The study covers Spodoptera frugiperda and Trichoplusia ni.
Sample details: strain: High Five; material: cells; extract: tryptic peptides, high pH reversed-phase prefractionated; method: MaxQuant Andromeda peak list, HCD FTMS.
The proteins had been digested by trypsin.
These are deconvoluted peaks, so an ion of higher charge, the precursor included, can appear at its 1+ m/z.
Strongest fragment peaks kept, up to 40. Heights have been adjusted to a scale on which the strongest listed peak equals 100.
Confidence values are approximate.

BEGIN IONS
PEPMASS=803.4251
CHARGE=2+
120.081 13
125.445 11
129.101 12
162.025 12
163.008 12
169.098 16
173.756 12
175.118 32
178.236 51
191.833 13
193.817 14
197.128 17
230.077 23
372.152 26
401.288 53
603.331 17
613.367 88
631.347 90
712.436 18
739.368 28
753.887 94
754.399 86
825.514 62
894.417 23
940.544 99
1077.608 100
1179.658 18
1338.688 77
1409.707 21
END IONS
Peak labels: 175.118 is y1, 401.288 is y3, 613.367 is y5, 712.436 is y6, 825.514 is y7, 940.544 is y8, 1077.608 is y9, 1338.688 is y11, 1409.707 is y12, 753.887 is y13++, 197.128 is b2, 894.417 is b8, 169.098 is internal PA
Best hit: VPAC[+57.0215]THDLVPDLLR
Confidence: very high
Other possibilities: none found
Monoisotopic mass: 1604.8345 Da
Precursor mass error: +0.7 ppm
Observed mass: 1604.836 Da